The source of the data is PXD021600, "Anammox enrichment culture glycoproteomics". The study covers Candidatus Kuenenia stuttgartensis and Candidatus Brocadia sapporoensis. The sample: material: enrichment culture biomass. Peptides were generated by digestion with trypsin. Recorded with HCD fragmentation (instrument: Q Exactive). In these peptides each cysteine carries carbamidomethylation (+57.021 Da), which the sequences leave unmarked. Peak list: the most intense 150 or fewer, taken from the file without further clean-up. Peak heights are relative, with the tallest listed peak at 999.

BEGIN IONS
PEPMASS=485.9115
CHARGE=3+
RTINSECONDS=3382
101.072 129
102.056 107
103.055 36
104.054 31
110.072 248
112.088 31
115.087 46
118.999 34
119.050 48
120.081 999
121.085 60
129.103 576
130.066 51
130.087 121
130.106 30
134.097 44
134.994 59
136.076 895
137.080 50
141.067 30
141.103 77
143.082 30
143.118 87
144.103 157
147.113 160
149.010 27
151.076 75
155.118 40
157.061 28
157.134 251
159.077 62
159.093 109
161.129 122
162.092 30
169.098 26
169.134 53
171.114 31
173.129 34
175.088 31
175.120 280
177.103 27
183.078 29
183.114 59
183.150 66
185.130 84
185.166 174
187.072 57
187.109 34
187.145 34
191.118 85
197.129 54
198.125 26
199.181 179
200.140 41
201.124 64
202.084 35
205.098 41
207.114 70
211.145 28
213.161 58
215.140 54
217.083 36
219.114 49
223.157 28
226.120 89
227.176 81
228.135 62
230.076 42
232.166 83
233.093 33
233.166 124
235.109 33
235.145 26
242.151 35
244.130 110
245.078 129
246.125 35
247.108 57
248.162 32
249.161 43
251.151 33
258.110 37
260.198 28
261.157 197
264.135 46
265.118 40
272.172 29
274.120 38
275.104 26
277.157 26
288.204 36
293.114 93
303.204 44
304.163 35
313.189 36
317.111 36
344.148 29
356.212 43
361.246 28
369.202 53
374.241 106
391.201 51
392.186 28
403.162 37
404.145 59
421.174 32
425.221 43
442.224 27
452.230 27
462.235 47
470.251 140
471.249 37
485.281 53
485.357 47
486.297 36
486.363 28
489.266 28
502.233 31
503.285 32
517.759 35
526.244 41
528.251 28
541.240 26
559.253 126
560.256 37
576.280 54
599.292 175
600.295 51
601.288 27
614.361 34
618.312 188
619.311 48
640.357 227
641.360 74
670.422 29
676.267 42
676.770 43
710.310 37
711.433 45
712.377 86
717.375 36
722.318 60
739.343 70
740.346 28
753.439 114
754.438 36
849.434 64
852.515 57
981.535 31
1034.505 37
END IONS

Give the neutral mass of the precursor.
Applying (m/z − 1.00728) × 3 yields 1454.713 Da.

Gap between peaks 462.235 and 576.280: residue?
The spacing of 114.045 matches asparagine (N), whose residue mass is 114.043.

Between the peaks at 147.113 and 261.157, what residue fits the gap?
Subtraction gives 114.044, which matches the residue mass of asparagine (N) (114.043).

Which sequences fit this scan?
{"KDFANYVDEINK": "high, 99%"}

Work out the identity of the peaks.
102.056 imm(E); 120.081 imm(F); 121.085 imm(F) iso1; 129.103 y1-H2O; 130.087 y1-NH3; 130.106 y1-H2O iso1; 136.076 imm(Y); 137.080 imm(Y) iso1; 147.113 y1; 226.120 b2-H2O; 244.130 b2; 261.157 y2; 344.148 int VDE; 374.241 y3; 391.201 b3; 462.235 b4; 503.285 y4; 559.253 b5-NH3; 560.256 b5-NH3 iso1; 576.280 b5; 601.288 y5-NH3; 618.312 y5; 619.311 y5 iso1; 717.375 y6; 722.318 b6-NH3; 739.343 b6; 740.346 b6 iso1
Likely interfering peptide: ALQYEVIGITGHR [z=3] - 175.120 y1; 185.130 b2; 313.189 b3; 369.202 y3; 470.251 y4; 640.357 y6; 753.439 y7